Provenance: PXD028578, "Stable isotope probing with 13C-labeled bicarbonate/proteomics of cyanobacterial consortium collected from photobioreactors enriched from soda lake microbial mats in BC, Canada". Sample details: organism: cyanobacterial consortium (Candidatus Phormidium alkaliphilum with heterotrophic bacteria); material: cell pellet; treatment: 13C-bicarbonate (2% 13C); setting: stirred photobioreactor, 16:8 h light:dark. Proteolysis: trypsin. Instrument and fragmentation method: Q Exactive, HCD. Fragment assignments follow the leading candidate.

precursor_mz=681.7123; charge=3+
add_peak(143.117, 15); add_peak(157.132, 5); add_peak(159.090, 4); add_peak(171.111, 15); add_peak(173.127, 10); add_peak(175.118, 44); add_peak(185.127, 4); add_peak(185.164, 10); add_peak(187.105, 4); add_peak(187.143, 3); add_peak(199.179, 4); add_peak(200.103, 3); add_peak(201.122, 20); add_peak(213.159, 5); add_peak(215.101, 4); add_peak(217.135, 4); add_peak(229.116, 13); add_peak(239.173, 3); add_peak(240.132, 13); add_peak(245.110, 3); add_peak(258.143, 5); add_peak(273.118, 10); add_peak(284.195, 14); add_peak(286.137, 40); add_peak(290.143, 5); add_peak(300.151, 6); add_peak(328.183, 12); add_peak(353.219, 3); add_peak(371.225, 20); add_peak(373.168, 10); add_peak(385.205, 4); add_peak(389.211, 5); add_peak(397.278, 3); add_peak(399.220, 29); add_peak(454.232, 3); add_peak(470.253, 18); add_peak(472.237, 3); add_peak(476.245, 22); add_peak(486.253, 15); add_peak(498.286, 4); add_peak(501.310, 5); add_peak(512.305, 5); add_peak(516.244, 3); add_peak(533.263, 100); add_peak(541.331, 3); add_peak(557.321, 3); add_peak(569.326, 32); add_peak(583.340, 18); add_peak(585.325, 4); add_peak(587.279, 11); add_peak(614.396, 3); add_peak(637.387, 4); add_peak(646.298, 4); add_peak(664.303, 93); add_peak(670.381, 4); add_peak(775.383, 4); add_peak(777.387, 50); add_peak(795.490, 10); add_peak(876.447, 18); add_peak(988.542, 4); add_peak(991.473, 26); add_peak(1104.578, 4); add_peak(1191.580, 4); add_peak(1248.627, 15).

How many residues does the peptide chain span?
Residues: 20.

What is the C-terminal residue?
It is arginine (R).

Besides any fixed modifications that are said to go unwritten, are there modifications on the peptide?
No modifications to list.

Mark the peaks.
y1 +R (175.12); y2 +D (290.14); y3 +V (389.21); y4 +S (476.25); y5 +G (533.26); y6 +M (664.30); y7 +I (777.39); y8 +V (876.45); y9 +D (991.47); y12 +GSI (1248.63); b2 +VA (171.11); b3 +D (286.14); b4 +I (399.22); b5 +V (498.29); b6 +A (569.33); b8 +IL (795.49); y2-NH3 (273.12); y6-H2O (646.30); a2 (143.12); a3 (258.14); a4 (371.23); a6 (541.33); int(AI-CO) (157.13); int(SI-CO) (173.13); int(AI) (185.13); int(IV-CO) (185.16); int(SV) (187.11); int(SI) (201.12); int(IV) (213.16); int(DV) (215.10); int(DI) (229.12); int(IVA) (284.20); int(ADI) (300.15); int(DIV) (328.18); int(GSID) (373.17); int(IVAI) (397.28)

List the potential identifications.
VADIVAILGSIDVIMGSVDR (0.99)